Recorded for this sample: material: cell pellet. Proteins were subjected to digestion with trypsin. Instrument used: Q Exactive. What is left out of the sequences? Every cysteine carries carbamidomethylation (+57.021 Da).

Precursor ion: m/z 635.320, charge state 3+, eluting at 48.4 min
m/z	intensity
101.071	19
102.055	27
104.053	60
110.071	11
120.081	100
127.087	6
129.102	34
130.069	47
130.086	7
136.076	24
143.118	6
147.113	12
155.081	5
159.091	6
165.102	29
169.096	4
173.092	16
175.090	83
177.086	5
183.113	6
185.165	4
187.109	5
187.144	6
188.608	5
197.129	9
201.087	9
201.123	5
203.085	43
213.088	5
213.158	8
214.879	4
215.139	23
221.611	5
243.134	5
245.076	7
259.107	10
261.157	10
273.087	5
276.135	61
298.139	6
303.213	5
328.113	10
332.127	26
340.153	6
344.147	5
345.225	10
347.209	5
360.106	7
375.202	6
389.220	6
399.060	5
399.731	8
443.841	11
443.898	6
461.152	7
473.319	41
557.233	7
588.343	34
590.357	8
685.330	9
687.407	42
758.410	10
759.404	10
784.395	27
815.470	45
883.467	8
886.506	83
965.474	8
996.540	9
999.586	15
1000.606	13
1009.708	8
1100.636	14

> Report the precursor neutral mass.
The neutral mass is 1902.938 Da, from (m/z − 1.00728) × 3.

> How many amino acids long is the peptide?
The peptide is 17 residues long.

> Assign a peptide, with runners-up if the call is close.
MAELDDETLAQVDAVRK 99%

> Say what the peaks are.
immonium Q at 101.071; immonium E at 102.055; immonium M at 104.053; y1-H2O at 129.102; y1-NH3 at 130.086; y1 at 147.113; AE-CO internal at 173.092; a2 at 175.090; TL-CO internal at 187.144; TL-H2O internal at 197.129; AE internal at 201.087; b2 at 203.085; TL internal at 215.139; EL internal at 243.134; DE internal at 245.076; y2 at 303.213; b3 at 332.127; LDD internal at 344.147; y7-NH3^2 at 399.731; DDET internal at 461.152; y4 at 473.319; y5 at 588.343; y6 at 687.407; y7 at 815.470; y8 at 886.506; y9 at 999.586; y10 at 1100.636

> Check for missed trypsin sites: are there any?
Number missed: 1, directly after R16.

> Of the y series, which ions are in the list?
y1, y2, y4, y5, y6, y7, y8, y9 and y10.

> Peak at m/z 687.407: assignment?
The ion y6 accounts for m/z 687.407: the last 6 residues (VDAVRK), charge 1+.